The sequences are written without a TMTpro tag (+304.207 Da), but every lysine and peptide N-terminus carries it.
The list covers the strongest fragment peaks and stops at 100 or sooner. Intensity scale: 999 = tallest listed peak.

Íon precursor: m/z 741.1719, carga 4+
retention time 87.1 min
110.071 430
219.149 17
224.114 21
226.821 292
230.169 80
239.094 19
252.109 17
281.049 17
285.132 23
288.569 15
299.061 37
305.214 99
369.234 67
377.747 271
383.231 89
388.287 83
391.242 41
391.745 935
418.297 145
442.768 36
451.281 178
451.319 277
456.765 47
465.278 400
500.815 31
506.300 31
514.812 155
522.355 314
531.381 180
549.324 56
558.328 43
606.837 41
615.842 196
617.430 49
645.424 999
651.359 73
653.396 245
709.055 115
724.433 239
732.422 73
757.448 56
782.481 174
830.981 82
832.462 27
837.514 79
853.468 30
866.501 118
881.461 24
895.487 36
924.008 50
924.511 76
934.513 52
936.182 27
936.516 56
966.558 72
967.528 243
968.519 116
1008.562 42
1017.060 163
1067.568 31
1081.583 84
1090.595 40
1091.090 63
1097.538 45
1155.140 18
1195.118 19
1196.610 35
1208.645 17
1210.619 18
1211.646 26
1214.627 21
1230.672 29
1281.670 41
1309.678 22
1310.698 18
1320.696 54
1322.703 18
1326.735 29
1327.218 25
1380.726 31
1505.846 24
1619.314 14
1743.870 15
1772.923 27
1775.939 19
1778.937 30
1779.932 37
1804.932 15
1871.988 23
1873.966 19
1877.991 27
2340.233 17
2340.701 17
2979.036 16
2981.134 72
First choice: ILNHFVSDAFKDELAMAK
Posterior probability: 99%
Modifications: only the fixed ones
Mass error: -1.0 ppm
Bond coverage: 17 of 17
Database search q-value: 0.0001
Source protein: Uncharacterized protein (Bd0857, Q6MPJ6)
Position in protein: 11-28
Order taken from the database: none
Peaks accounted for:
110.071: imm(H)
224.114: int NH-CO
252.109: int NH
285.132: int HF
305.214: tag ion
383.231: b4-NH3^2
391.745: b4^2
418.297: b1
451.319: y1
456.765: b5-NH3^2
465.278: b5^2
506.300: b6-NH3^2
514.812: b6^2
522.355: y2
531.381: b2
549.324: b7-H2O^2
558.328: b7^2
606.837: b8-H2O^2
615.842: b8^2
617.430: a3
645.424: b3
651.359: b9^2
653.396: y3
709.055: b13^3
724.433: y4
757.448: y8^2
782.481: b4
830.981: y9^2
837.514: y5
866.501: y10^2
924.008: y11^2
924.511: y11^2 M+1
966.558: y6
967.528: y12^2
1017.060: y13^2
1081.583: y7
1090.595: y14^2
1091.090: y14^2 M+1
1155.140: b15^2
1211.646: b16-H2O^2
1230.672: b8

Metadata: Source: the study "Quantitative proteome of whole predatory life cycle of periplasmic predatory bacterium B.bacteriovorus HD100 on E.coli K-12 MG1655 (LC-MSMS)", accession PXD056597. The biological material was derived from Bdellovibrio bacteriovorus HD100. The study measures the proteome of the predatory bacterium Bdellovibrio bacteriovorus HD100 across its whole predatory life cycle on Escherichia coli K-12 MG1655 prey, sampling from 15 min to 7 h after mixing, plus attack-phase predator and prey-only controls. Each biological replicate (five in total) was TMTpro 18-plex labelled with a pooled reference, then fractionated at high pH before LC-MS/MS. Recorded for this sample: strain: HD100 and K-12 MG1655; material: cell pellet; genotype: wild type; medium: Ca/HEPES buffer. enzyme=trypsin. MS/MS acquired on Orbitrap Fusion Lumos.